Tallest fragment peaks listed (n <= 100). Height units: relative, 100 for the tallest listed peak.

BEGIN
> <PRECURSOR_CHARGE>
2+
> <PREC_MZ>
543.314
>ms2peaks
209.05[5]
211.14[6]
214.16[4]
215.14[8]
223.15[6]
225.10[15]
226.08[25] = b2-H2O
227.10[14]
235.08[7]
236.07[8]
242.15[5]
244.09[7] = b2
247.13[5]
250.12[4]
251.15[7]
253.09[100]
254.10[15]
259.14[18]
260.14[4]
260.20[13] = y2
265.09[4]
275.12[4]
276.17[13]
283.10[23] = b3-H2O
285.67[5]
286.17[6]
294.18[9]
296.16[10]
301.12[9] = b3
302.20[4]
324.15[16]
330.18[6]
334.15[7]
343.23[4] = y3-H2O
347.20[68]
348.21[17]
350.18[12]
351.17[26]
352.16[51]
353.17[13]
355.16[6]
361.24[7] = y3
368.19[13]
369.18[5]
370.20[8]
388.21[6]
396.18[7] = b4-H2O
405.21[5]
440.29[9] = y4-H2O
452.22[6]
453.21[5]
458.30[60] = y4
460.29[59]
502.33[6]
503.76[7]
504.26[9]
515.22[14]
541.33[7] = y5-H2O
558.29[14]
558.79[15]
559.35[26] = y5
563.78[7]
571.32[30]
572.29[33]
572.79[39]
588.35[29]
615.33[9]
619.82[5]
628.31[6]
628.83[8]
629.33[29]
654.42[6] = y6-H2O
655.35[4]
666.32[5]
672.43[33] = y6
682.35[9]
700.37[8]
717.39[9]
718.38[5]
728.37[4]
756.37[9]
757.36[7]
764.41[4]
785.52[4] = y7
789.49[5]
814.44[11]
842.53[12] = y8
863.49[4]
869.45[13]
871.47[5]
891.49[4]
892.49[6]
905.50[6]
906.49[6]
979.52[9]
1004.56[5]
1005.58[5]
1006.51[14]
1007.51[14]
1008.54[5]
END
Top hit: ENGLLTPTLK
How sure: confident
Other candidates: -
Mods: none
Theoretical neutral mass: 1084.6128 Da
Matched intensity: 19%
From protein: Long-chain-fatty-acid--CoA ligase 5 (Acsl5, O88813)
Peptide ends: one end was not made by the enzyme

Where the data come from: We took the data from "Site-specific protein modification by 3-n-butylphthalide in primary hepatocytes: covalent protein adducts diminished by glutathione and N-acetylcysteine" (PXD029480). Derived from Rattus norvegicus. The study compares the hepatotoxicity of 3-n-butylphthalide and its major metabolites in primary human and rat hepatocytes, and maps covalent protein adducts formed by the reactive metabolite 3-OH-NBP. It also tests whether glutathione or N-acetylcysteine reduces these adducts. The single deposited run appears to be a control sample from rat hepatocytes. The protein sample was treated with trypsin for digestion. Which instrument? Q Exactive HF-X.